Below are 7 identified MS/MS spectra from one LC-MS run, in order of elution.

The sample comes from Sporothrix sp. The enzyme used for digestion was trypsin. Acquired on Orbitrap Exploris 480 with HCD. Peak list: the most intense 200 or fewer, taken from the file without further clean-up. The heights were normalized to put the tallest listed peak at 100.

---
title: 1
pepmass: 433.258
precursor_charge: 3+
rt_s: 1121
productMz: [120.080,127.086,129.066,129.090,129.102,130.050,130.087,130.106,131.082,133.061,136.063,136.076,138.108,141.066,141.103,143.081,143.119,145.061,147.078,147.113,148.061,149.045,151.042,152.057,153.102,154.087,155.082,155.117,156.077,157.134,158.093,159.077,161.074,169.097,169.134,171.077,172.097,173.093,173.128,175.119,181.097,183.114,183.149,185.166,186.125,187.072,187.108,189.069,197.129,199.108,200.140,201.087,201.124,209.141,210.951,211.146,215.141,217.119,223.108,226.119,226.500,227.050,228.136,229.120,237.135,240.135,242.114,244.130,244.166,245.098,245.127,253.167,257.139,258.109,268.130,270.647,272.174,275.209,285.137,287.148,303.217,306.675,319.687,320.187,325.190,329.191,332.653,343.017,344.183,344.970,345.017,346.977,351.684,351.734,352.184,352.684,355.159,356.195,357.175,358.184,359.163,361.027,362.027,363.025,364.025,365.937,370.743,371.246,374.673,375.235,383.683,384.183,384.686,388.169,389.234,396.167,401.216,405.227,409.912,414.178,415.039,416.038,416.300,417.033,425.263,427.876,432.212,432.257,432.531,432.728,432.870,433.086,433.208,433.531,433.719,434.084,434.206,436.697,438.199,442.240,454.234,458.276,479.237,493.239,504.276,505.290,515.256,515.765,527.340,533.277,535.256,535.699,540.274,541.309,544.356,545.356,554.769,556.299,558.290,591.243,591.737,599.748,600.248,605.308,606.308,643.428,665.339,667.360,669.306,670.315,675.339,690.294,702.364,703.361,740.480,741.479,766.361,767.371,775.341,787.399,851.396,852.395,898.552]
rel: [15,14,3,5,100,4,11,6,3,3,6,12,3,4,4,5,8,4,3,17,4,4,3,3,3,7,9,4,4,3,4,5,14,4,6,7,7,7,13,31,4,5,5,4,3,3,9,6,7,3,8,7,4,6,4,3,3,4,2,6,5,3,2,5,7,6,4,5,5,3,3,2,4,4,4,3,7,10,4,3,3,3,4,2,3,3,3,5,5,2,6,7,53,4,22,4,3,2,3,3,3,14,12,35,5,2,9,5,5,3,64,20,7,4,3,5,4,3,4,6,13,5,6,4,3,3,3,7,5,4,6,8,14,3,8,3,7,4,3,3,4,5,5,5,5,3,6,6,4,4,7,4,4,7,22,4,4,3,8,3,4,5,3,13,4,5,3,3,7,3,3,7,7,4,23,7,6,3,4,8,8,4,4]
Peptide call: AKAEGTPVQLKR (confidence 99%)
Backbone bonds with an ion: 8 of 11 | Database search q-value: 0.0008
Assigned peaks:
b3-18^2+ 127.086
y1-17 158.093
y1 175.119
b2-17 183.114
b2 200.140
b3-18 253.167
y2 303.217
y6^2+ 370.743
y6^2+ isotope 371.246
y3 416.300
y9-18^2+ 505.290
b6-18 540.274
y10-17^2+ 541.309
y4 544.356
y4 isotope 545.356
b6 558.290
y5 643.428
y6 740.480
y6 isotope 741.479
y8 898.552

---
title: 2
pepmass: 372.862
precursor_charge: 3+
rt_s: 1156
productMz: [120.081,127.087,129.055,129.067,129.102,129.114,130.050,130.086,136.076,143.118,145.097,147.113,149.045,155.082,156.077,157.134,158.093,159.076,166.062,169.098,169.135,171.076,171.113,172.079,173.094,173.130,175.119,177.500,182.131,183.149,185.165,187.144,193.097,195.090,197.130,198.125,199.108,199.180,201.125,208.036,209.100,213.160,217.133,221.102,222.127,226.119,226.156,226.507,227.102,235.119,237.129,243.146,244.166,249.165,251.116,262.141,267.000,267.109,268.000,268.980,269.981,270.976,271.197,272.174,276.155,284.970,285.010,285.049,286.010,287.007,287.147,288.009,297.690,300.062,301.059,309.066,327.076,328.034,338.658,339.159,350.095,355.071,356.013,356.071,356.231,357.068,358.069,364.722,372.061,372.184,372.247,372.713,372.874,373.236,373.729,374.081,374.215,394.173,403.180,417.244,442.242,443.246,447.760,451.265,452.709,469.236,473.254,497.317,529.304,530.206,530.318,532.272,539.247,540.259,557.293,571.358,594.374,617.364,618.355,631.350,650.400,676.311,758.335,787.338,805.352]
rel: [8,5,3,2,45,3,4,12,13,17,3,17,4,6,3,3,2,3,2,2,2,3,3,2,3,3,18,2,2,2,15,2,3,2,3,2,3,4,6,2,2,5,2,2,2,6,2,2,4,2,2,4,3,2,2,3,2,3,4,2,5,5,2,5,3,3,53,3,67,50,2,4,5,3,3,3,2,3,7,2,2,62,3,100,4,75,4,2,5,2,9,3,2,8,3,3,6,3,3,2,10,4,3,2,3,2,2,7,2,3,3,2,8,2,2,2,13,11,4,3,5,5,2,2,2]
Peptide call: VIVEHGGYDK (confidence 90%)
Backbone bonds with an ion: 6 of 9 | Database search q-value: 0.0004
Assigned peaks:
y1-18 129.102
y1-17 130.086
imm(Y) 136.076
y1 147.113
a2 185.165
b2 213.160
y2 262.141
y6^2+ 338.658
y6^2+ isotope 339.159
y7-18^2+ 394.173
y7^2+ 403.180
y8^2+ 452.709
y5 539.247
y6 676.311
y7-18 787.338
y7 805.352

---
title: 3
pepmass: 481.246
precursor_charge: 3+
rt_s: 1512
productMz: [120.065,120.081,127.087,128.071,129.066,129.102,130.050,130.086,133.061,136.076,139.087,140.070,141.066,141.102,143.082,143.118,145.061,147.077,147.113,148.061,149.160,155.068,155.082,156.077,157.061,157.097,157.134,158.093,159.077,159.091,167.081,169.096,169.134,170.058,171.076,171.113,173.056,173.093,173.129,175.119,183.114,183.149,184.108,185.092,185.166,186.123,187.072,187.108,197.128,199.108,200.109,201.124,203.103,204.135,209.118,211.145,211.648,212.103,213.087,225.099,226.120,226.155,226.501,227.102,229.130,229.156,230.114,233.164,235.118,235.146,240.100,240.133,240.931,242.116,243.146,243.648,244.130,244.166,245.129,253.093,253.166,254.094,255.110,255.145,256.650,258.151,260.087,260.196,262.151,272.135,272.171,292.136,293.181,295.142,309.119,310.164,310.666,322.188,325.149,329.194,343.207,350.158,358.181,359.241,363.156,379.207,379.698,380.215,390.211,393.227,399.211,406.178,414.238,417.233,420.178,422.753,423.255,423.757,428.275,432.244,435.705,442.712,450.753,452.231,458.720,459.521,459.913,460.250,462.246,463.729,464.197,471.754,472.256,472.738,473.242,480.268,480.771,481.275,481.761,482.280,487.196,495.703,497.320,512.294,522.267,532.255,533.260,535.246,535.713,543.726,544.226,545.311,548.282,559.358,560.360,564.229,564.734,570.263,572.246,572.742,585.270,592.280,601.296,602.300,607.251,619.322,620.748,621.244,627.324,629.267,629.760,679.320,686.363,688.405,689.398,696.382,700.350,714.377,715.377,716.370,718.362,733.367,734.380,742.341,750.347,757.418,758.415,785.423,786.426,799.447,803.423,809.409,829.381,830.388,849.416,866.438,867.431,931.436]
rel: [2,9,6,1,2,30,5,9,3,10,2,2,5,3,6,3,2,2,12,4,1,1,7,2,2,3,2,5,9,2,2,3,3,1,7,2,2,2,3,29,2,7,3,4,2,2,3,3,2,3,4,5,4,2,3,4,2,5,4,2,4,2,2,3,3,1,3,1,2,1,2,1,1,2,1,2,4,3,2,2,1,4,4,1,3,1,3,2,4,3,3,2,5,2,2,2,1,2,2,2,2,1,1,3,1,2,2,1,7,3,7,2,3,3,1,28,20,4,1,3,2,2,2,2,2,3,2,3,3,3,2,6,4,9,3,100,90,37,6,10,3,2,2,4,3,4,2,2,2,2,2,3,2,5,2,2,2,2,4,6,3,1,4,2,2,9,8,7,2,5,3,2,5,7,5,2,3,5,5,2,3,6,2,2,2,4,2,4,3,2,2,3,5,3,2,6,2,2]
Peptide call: LRM(+15.99)PVSDDLHSR (confidence 90%)
Backbone bonds with an ion: 8 of 11 | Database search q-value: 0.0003
Assigned peaks:
b2-17^2+ 127.087
y1-17 158.093
y1 175.119
y3^2+ 200.109
b3^2+ 209.118
b2-17 253.166
y4^2+ 256.650
y2 262.151
y3 399.211
b3 417.233
precursor-64^3+ 459.913
precursor-64^3+ isotope 460.250
y4 512.294
b9^2+ 522.267
y5 627.324
y6 742.341
y7 829.381
y7 isotope 830.388
b8-64 866.438

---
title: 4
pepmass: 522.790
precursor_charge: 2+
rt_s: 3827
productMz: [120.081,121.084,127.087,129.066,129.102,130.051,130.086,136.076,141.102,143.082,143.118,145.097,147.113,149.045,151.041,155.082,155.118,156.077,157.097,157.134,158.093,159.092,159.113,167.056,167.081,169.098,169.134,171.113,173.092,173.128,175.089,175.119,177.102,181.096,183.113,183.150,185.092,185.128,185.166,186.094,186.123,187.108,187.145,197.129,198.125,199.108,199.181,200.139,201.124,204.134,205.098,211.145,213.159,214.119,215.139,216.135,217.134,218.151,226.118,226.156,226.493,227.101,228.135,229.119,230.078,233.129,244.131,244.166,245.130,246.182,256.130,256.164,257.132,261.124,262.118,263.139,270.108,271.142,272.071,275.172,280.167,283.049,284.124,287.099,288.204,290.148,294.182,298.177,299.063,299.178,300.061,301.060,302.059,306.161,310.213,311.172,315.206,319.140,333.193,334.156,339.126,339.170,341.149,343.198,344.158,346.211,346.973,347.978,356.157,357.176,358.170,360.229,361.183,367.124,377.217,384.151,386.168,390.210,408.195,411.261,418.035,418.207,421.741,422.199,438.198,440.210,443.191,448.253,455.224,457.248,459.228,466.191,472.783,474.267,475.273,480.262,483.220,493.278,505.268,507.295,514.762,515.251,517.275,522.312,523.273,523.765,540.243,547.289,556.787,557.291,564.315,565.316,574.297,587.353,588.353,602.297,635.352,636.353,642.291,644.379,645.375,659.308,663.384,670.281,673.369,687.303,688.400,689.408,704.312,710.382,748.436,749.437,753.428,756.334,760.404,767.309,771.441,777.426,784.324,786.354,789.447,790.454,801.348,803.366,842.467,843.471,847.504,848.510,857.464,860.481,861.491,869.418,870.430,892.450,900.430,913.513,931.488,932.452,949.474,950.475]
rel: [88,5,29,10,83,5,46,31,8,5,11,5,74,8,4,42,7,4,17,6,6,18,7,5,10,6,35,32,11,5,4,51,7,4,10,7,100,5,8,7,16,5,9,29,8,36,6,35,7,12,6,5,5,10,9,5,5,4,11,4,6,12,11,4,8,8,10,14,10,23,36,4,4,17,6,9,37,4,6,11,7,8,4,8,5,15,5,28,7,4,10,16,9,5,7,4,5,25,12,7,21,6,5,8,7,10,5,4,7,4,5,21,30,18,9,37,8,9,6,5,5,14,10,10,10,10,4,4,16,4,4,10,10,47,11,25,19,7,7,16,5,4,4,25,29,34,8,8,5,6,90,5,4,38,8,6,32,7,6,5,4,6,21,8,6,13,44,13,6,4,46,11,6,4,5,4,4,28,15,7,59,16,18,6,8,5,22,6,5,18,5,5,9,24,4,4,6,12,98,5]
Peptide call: (+42.01)-AAATTLIADR (confidence 99%)
Backbone bonds with an ion: 8 of 9 | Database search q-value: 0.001
Assigned peaks:
a2 157.097
y1-17 158.093
b2-18 167.081
y1 175.119
b2 185.092
b2 isotope 186.094
int AAT-18 226.118
a3 228.135
int AAT 244.131
b3 256.130
b3 isotope 257.132
y2 290.148
y5^2+ 294.182
b4-18 339.170
y3-17 344.158
b4 357.176
y3 361.183
y8-18^2+ 421.741
b5-18 440.210
y4 474.267
y4 isotope 475.273
y5 587.353
y5 isotope 588.353
y6 688.400
y6 isotope 689.408
y7-18 771.441
y7 789.447
y7 isotope 790.454
y8-18 842.467
y8-18 isotope 843.471
y8 860.481
y8 isotope 861.491
y9-18 913.513
Probably mixed in: TPVLAAFAAGK, 2+, precursor 523.31. Ions: y1 147.113, b2 199.108, y2 204.134, y3 275.172, b3 298.177, y4 346.211, b4 411.261, y5 493.278, y6 564.315, y7 635.352, y8 748.436, y9 847.504

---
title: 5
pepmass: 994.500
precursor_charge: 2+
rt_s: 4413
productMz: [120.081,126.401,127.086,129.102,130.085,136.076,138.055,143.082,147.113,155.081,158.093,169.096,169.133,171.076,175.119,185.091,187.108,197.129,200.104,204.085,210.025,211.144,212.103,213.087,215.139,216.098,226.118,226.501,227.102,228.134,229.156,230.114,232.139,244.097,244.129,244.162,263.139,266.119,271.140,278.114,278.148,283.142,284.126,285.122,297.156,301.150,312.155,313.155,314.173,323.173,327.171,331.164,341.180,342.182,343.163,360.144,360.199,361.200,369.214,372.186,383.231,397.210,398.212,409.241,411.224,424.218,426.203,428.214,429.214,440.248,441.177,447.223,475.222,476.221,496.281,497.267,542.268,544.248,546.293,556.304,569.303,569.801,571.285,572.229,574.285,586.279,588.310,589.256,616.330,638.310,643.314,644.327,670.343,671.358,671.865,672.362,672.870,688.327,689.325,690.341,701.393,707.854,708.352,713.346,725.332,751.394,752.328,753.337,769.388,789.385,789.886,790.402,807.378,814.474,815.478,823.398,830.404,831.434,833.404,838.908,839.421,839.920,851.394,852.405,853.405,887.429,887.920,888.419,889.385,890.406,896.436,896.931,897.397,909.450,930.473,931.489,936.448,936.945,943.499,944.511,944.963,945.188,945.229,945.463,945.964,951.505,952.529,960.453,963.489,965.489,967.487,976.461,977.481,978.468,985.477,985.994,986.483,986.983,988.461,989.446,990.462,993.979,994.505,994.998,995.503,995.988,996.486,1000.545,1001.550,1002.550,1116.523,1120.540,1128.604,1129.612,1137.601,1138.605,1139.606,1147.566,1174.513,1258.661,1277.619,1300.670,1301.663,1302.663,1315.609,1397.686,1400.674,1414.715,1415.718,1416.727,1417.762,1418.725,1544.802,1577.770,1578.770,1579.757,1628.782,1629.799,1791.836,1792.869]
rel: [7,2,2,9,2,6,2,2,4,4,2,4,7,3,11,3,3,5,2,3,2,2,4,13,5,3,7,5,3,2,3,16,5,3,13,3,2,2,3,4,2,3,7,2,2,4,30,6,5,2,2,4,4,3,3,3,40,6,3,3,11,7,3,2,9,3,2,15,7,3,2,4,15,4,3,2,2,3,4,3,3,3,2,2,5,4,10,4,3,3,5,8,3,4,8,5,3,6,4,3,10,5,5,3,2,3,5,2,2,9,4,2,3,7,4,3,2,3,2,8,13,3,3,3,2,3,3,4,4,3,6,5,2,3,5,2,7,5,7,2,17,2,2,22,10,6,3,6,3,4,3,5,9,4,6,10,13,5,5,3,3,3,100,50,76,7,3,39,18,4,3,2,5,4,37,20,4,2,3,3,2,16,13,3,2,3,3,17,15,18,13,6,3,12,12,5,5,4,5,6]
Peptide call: VPDVYNYHGELLLDQGR (confidence 99%)
Backbone bonds with an ion: 15 of 16 | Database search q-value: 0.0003
Assigned peaks:
imm(Y) 136.076
y1-17 158.093
a2 169.133
y1 175.119
int PD-28 185.091
b2 197.129
int PD 213.087
y2 232.139
int VY 263.139
int YN 278.114
b3 312.155
b3 isotope 313.155
y3 360.199
y3 isotope 361.200
a4 383.231
b4 411.224
int YNY 441.177
y4 475.222
y4 isotope 476.221
a5 546.293
y10^2+ 569.303
y10^2+ isotope 569.801
y5-17 571.285
b5 574.285
y5 588.310
b6 688.327
b6 isotope 689.325
y6 701.393
y12^2+ 707.854
y12^2+ isotope 708.352
int PDVYNY 752.328
int PDVYNY isotope 753.337
y13^2+ 789.385
y13^2+ isotope 789.886
y7 814.474
y7 isotope 815.478
a7 823.398
y14-17^2+ 830.404
y14^2+ 838.908
b7 851.394
b7 isotope 852.405
b7 2nd isotope 853.405
y15-18^2+ 887.429
y15-17^2+ 887.920
y15-17^2+ isotope 888.419
y15^2+ 896.436
y15^2+ isotope 896.931
y16-17^2+ 936.448
y16-17^2+ isotope 936.945
y16^2+ 944.963
y16^2+ isotope 945.463
y16^2+ 2nd isotope 945.964
a8 960.453
precursor-18^2+ 985.477
precursor-17^2+ 985.994
b8 988.461
y9 1000.545
y9 isotope 1001.550
y9 2nd isotope 1002.550
y10 1137.601
y10 isotope 1138.605
y10 2nd isotope 1139.606
b10 1174.513
y11 1300.670
y11 isotope 1301.663
y11 2nd isotope 1302.663
y12-17 1397.686
b12 1400.674
y12 1414.715
y12 isotope 1415.718
y12 2nd isotope 1416.727
y13 1577.770
y13 isotope 1578.770
b14 1628.782
b14 isotope 1629.799
y15 1791.836

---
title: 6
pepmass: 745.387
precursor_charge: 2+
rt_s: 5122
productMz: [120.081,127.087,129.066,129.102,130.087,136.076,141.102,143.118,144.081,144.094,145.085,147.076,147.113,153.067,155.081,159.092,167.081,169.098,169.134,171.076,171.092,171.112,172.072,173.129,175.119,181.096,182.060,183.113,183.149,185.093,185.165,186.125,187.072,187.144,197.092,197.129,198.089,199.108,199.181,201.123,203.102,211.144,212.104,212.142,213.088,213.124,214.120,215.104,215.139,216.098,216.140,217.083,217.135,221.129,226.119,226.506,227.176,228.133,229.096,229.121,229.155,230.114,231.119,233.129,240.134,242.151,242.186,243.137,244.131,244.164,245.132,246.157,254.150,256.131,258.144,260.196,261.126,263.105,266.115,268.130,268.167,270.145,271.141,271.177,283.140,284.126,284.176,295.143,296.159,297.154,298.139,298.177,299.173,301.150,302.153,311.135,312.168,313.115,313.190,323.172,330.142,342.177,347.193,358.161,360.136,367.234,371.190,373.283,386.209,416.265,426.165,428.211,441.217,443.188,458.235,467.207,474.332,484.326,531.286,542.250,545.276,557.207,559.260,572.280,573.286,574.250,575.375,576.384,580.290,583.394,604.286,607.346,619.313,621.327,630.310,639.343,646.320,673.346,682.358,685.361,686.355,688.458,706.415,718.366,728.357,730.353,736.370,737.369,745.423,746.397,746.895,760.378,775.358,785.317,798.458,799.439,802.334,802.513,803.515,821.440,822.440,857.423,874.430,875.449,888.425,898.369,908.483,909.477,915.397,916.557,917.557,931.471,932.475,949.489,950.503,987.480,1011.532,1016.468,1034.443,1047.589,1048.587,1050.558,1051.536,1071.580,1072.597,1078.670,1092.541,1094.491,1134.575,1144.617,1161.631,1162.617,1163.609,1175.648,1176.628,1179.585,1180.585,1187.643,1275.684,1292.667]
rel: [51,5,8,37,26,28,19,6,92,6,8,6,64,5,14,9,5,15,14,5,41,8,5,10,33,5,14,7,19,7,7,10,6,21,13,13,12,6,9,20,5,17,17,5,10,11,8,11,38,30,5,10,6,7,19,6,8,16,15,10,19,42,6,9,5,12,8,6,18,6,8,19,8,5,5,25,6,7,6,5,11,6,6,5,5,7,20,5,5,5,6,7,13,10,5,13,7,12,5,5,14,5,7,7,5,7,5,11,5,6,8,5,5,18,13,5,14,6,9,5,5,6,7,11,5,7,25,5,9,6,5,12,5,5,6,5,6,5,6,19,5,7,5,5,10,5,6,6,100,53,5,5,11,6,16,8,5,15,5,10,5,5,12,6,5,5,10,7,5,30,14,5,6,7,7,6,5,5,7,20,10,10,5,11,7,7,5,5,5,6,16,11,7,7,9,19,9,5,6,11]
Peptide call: (+42.01)-ATNNMNNLTTLIK (confidence 99%)
Backbone bonds with an ion: 11 of 12 | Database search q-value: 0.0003
Assigned peaks:
y1-18 129.102
y1-17 130.087
y1 147.113
b2-18 197.092
b2 215.104
y2-18 242.186
y2 260.196
a3 301.150
b3-18 311.135
int TNN 330.142
int NNL 342.177
int NNM 360.136
y3 373.283
b4-17 426.165
b4 443.188
y4 474.332
b5-17 557.207
y5 575.375
y6 688.458
precursor-18^2+ 736.370
y7 802.513
y7 isotope 803.515
b8-17 898.369
b8 915.397
y8 916.557
y8 isotope 917.557
b9 1016.468
y9 1047.589
y9 isotope 1048.587
y10-17 1144.617
y10 1161.631
y11 1275.684

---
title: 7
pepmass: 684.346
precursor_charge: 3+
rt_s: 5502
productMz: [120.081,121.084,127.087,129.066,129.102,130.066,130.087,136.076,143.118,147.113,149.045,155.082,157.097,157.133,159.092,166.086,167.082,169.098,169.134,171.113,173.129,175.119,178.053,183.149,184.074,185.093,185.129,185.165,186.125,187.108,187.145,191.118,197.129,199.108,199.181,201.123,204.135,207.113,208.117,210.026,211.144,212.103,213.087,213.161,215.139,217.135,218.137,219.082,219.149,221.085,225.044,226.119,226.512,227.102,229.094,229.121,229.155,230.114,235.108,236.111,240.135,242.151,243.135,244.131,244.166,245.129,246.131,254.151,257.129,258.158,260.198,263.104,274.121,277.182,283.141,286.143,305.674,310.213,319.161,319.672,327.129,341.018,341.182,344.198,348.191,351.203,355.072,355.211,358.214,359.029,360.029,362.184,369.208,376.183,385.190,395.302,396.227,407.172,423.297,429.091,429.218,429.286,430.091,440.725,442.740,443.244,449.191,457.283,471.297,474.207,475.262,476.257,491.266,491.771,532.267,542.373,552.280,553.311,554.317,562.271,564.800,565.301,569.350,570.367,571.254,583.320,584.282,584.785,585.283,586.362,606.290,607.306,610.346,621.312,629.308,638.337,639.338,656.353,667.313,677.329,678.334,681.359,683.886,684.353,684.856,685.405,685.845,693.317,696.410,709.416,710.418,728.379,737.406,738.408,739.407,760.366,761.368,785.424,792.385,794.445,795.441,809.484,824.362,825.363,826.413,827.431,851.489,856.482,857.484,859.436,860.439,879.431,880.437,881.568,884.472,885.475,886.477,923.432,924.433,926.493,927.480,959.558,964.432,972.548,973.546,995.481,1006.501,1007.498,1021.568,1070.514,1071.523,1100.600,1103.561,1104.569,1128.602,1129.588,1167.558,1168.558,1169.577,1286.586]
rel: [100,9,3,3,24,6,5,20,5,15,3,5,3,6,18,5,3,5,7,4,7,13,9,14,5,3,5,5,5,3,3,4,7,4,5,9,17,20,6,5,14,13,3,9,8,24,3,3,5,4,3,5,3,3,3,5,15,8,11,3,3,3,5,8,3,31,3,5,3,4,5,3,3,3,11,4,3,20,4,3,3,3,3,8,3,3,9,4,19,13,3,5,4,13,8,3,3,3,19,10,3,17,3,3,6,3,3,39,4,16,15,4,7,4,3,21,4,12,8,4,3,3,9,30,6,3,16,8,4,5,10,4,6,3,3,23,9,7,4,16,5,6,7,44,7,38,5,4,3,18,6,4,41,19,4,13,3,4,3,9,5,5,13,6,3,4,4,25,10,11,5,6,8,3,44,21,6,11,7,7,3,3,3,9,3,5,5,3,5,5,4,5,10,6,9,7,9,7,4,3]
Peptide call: NNRPGVVFPFVM(+15.99)AMVGDGK (confidence 99%)
Backbone bonds with an ion: 14 of 18 | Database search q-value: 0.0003
Assigned peaks:
imm(F) 120.081
imm(F) isotope 121.084
y1-18 129.102
y1-17 130.087
y1 147.113
y2-18 186.125
y2-17 187.108
y2 204.135
b2 229.094
y5-18^2+ 229.121
int PGV 254.151
y3 319.161
b6^2+ 319.672
int VFP 344.198
b7^2+ 369.208
y4 376.183
b3 385.190
b8^2+ 442.740
b8^2+ isotope 443.244
int VM(+15.99)AM 449.191
b9^2+ 491.266
b9^2+ isotope 491.771
y11-64^2+ 552.280
int PFVM(+15.99)A 562.271
b10^2+ 564.800
b10^2+ isotope 565.301
y11^2+ 584.282
y11^2+ isotope 584.785
y11^2+ 2nd isotope 585.283
y6 606.290
a6 610.346
b6-17 621.312
b6 638.337
b6 isotope 639.338
y7 677.329
y7 isotope 678.334
b7 737.406
b7 isotope 738.408
b7 2nd isotope 739.407
y8-64 760.366
y8-64 isotope 761.368
y8 824.362
y8 isotope 825.363
a8 856.482
a8 isotope 857.484
y9-64 859.436
y9-64 isotope 860.439
b8 884.472
b8 isotope 885.475
b8 2nd isotope 886.477
y9 923.432
y9 isotope 924.433
y10-64 1006.501
y10-64 isotope 1007.498
a10 1100.600
y11-64 1103.561
y11-64 isotope 1104.569
b10 1128.602
y11 1167.558
y11 isotope 1168.558